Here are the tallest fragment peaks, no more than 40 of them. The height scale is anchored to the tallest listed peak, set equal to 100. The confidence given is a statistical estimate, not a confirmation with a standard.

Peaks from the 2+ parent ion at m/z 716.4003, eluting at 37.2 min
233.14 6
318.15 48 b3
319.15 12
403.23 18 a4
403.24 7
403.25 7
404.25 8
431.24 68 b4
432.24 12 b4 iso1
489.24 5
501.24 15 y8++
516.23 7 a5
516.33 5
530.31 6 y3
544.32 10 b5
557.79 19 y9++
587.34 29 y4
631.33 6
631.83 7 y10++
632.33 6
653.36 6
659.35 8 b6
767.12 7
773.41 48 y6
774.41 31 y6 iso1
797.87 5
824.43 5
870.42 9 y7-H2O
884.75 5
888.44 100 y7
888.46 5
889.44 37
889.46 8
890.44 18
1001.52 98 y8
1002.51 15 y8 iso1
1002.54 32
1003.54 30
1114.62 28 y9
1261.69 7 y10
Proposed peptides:
1. GLFIIDGEGK(gg)LR | 0.99
PTMs: a diglycine remnant of ubiquitin on K10; Intensity explained: 72%; Bonds covered: 7 of 11; Source protein: thioredoxin-dependent peroxiredoxin (prx1, W8VZ53); Stretches of unproven order: G1-L2, G7-E8, K10-R12

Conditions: Sample from Euglena gracilis. The proteins had been digested by trypsin. Fragments were measured at unit resolution, so match them within 0.5 m/z.